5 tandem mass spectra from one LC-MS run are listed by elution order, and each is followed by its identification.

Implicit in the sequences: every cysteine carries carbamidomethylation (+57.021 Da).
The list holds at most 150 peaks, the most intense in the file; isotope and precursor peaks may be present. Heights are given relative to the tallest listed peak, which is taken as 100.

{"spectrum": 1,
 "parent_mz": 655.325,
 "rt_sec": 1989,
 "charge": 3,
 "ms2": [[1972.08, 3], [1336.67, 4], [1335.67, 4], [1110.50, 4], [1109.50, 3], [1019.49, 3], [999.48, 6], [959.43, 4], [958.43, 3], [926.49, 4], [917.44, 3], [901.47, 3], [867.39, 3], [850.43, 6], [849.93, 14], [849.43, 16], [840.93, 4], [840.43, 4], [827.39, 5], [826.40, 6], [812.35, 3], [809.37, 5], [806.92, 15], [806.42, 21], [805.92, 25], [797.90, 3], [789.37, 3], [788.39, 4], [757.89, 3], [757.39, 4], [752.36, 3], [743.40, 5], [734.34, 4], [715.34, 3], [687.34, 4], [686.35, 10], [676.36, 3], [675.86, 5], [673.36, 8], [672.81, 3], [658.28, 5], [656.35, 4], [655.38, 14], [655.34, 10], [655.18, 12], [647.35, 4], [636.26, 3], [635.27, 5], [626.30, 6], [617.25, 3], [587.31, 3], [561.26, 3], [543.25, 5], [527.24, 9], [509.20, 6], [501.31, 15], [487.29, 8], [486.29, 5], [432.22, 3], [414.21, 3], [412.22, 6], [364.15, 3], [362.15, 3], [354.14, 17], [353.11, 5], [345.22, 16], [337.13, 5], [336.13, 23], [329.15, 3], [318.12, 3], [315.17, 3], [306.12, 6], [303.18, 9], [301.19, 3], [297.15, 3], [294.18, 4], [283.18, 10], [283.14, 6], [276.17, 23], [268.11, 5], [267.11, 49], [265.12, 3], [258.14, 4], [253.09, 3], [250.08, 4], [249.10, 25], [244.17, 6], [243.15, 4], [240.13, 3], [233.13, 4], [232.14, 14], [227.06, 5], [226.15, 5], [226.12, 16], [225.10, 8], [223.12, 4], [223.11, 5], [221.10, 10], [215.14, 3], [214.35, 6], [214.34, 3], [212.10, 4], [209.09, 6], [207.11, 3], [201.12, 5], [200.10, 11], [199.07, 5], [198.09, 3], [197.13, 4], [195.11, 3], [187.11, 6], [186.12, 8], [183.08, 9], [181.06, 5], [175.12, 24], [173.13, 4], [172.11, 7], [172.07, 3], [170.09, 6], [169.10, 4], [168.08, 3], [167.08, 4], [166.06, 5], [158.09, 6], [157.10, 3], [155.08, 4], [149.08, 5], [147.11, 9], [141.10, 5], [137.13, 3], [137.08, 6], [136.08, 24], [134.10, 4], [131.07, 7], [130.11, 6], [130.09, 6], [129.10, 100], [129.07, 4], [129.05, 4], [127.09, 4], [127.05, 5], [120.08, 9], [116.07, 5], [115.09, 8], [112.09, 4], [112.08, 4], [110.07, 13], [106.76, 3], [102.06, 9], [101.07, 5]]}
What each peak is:
  267.11 b(2)
  249.10 b(2)-H2O
  805.92 y(15)(2+)
  175.12 y(1)
  136.08 immonium Y
  276.17 y(2)
  336.13 b(3)-H2O
  806.42 y(15)(2+)+i
  354.14 b(3)
  849.43 y(16)(2+)
  806.92 y(15)(2+)+2i
  849.93 y(16)(2+)+i
  110.07 immonium H
  686.35 y(6)
  102.06 a(1)
  850.43 y(16)(2+)+2i
  137.08 immonium Y+i
  158.09 y(1)-NH3
  337.13 b(3)-H2O+i
  268.11 b(2)+i
  675.86 y(13)(2+)
  840.43 y(16)-H2O(2+)
  687.34 y(6)+i
  840.93 y(16)-H2O(2+)+i
  647.35 y(12)(2+)
  112.09 immonium R-NH3
  757.39 y(14)(2+)
  757.89 y(14)(2+)+i
  676.36 y(13)(2+)+i
Ranking:
1) EHSPYGPSPLGRPPSETR | strong

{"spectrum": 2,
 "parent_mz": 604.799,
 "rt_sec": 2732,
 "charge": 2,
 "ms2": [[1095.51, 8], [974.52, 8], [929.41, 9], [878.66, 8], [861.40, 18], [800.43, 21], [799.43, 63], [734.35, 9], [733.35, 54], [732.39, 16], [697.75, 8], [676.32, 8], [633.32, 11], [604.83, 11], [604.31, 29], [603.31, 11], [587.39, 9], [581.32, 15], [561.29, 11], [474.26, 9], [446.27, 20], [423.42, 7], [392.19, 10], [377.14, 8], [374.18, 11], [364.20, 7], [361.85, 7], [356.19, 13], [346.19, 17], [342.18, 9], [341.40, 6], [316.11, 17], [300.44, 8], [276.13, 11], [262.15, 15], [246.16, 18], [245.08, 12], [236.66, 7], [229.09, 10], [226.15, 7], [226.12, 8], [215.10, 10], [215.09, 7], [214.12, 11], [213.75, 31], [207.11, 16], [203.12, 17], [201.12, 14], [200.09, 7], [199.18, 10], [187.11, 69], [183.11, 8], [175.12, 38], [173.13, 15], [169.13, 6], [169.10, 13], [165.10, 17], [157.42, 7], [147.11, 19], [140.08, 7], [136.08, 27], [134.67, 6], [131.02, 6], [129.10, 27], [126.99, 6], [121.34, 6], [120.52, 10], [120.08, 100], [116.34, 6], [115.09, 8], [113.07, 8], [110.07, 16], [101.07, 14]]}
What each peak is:
  120.08 immonium F
  733.35 y(7)
  175.12 y(1)
  446.27 y(4)
  861.40 y(8)
  173.13 a(2)
  201.12 b(2)
  101.07 immonium Q
  561.29 y(5)
  734.35 y(7)+i
  676.32 y(6)
  1095.51 y(10)
  183.11 b(2)-H2O
Ranking:
1) LSFQGDDSALR | very strong

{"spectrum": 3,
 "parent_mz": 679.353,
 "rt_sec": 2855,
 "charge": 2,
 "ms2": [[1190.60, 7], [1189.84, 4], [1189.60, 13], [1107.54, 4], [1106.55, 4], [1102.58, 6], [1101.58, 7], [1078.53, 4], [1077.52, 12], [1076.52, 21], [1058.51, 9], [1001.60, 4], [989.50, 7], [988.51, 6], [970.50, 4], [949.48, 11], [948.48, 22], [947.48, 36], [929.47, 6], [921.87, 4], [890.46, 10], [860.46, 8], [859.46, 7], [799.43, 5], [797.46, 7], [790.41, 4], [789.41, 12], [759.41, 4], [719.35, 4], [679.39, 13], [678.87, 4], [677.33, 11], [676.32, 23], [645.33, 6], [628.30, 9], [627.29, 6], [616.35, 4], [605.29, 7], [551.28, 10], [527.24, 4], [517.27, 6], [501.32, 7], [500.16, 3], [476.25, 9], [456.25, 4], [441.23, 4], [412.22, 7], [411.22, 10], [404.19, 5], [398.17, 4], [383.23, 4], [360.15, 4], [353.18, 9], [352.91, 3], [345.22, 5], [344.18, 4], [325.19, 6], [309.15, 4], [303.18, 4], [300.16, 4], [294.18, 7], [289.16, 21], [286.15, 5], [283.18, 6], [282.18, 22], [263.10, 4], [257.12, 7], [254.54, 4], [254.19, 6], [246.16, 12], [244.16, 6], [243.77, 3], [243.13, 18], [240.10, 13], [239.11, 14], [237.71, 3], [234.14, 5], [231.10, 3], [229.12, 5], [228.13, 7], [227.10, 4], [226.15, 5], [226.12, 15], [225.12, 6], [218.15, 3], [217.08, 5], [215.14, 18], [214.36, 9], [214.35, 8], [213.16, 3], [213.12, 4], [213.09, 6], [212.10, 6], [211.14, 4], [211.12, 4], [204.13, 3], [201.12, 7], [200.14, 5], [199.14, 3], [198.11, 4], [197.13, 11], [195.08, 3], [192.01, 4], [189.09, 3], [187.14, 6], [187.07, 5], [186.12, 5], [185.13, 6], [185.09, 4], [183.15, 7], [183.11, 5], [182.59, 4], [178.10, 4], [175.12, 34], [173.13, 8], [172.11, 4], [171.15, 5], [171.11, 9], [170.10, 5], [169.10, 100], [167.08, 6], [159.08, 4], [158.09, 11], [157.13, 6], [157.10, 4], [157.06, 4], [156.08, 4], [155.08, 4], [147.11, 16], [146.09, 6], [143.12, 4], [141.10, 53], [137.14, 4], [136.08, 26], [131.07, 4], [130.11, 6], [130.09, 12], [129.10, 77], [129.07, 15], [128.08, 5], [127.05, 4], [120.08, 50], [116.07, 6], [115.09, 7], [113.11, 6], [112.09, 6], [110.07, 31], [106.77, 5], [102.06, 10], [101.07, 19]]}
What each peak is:
  175.12 y(1)
  289.16 y(3)
  101.07 a(1)
  239.11 b(2)-H2O
  240.10 b(2)-NH3
  158.09 y(1)-NH3
  102.06 immonium E
  353.18 b(3)-NH3
  628.30 y(6)-NH3
  860.46 y(8)+i
  859.46 y(8)
  257.12 b(2)
  1101.58 y(10)
  1102.58 y(10)+i
  112.09 immonium R-NH3
  517.27 y(5)
  645.33 y(6)
  988.51 y(9)
  404.19 y(4)
  970.50 y(9)-H2O
Ranking:
1) QQLETLQLDGGR | very strong

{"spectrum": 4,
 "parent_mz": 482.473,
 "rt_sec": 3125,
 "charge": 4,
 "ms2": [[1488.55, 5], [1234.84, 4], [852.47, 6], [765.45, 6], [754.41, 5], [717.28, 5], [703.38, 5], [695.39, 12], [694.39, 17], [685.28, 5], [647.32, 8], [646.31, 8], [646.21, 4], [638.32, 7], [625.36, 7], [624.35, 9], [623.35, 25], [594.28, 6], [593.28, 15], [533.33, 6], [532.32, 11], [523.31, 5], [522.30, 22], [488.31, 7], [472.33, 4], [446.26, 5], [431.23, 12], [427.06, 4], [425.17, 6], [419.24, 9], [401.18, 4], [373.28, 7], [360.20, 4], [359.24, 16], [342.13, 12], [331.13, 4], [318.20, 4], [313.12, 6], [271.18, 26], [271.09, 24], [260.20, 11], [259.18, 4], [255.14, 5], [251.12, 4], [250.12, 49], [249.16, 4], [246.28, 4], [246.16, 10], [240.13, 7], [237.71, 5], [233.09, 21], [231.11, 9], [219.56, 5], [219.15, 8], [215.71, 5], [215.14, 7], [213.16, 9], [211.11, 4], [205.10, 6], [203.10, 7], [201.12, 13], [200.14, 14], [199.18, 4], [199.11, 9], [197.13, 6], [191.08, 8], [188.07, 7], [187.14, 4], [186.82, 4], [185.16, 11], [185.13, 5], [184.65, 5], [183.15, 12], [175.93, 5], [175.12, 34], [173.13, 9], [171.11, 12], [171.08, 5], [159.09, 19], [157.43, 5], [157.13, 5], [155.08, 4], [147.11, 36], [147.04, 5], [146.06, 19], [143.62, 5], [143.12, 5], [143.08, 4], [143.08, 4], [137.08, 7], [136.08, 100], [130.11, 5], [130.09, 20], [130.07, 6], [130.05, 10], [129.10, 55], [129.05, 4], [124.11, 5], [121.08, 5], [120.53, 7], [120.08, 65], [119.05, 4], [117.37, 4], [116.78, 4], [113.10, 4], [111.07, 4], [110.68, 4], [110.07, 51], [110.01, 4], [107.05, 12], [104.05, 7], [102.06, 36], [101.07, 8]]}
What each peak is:
  136.08 immonium Y
  129.10 y(1)-H2O
  110.07 immonium H
  250.12 a(2)
  147.11 y(1)
  102.06 immonium E
  130.09 y(1)-NH3
  159.09 immonium W
  260.20 y(2)
  137.08 immonium Y+i
  104.05 immonium M
  488.31 y(4)
  373.28 y(3)
  625.36 y(5)
  754.41 y(6)
  111.07 immonium H+i
  251.12 a(2)+i
  187.14 y(3)(2+)
Ranking:
1) NYPTEWNHMEHDLLK | strong

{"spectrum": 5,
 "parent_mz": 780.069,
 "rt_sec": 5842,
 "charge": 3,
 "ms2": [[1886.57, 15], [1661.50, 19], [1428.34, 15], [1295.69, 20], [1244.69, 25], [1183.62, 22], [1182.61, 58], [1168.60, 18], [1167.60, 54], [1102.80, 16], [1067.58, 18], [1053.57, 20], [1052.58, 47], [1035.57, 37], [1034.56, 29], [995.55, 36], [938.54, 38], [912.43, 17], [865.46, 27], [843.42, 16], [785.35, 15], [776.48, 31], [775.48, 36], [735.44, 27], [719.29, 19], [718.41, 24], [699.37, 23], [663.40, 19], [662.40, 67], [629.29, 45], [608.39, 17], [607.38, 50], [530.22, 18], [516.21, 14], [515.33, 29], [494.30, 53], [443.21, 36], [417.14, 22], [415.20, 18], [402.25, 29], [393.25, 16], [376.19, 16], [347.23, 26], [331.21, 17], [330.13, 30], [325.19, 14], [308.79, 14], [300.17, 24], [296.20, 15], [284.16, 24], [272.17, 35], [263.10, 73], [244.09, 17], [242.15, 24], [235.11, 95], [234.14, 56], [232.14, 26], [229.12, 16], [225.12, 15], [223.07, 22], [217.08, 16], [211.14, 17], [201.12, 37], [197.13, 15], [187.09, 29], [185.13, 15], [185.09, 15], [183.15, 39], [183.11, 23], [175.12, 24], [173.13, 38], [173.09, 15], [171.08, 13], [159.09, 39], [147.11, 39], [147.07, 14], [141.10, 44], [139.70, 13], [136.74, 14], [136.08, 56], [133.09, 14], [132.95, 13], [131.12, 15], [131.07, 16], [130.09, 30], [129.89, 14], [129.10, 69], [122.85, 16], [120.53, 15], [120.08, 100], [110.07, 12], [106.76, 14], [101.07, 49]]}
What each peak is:
  120.08 immonium F
  129.10 y(1)-H2O
  136.08 immonium Y
  234.14 y(2)
  1167.60 y(10)
  494.30 y(4)
  607.38 y(5)
  101.07 immonium Q
  1052.58 y(9)
  629.29 b(5)
  159.09 immonium W
  147.11 y(1)
  1035.57 y(9)-H2O+i
  995.55 y(8)
  443.21 internal-DDVL
  272.17 a(2)
  130.09 y(1)-NH3
  330.13 internal-DDV
  1034.56 y(9)-H2O
  735.44 y(6)
  347.23 y(3)
  718.41 y(6)-NH3
  300.17 b(2)
  417.14 internal-WDD
  1168.60 y(10)+i
  530.22 b(4)
  415.20 b(3)
  608.39 y(5)+i
  843.42 b(7)
  516.21 internal-WDDV
Ranking:
1) LWDDVLTSLQDGPYQIFLSK | very strong
Another precursor seems to contribute: DFLDEYIFLAVGR, 2+, precursor 779.40. Ions: y(1) 175.12, y(2) 232.14, b(2) 263.10, y(3) 331.21, b(3) 376.19, y(4) 402.25, y(5) 515.33, y(6) 662.40, y(7) 775.48, y(8) 938.54, y(9) 1067.58, y(10) 1182.61, y(11) 1295.69

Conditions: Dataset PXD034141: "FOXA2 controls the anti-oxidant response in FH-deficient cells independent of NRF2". The sample under study is from Mus musculus. Conditions of this sample: strain: Fh1-/- clone 1 cell line; material: cells; genotype: Fh1 knockout; time: 48 hours culture; extract: RIME immunoprecipitation, on-bead tryptic digest. The digesting enzyme was trypsin. Setup: Q Exactive HF, HCD.